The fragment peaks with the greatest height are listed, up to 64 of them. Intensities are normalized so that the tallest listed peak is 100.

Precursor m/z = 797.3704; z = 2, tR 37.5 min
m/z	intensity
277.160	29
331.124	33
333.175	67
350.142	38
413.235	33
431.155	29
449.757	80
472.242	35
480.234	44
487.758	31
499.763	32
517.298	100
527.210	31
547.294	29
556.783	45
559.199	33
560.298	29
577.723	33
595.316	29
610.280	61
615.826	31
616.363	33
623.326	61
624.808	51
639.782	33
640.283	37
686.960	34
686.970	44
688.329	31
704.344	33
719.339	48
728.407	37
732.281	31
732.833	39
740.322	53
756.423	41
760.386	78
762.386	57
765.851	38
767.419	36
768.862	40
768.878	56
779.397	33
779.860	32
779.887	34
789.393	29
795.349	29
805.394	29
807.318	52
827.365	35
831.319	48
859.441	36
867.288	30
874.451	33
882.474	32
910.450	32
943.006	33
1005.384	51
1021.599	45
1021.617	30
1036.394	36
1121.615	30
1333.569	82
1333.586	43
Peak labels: y3 (333.175); y5 (517.298); y6 (616.363); b7-H2O (831.319); y8 (874.451); y12 (1333.569)
What it could be:
- IFDDDNEEVAIGEK (good, 90%)
Mods: none
Formula: C68H104N16O28
Monoisotopic mass: 1592.7206 Da
Precursor error: +3.5 ppm
Matched intensity: 14%
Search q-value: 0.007
From protein: 4-hydroxybutyrate--CoA ligase 2 (NEF87_001966, A0ABY6HQH4)
Precursor neutral mass: 1592.726 Da
Residues the ladder does not order: I1-F2, D3-N6, A10-I11, G12-K14

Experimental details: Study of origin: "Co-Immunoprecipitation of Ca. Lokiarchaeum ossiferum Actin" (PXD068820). Species sampled: Candidatus Lokiarchaeum ossiferum. Recorded for this sample: material: formaldehyde-crosslinked cell lysate; treatment: IgG beads (control); extract: immunoprecipitation, on-bead digest. enzyme=trypsin. The instrument used was timsTOF HT.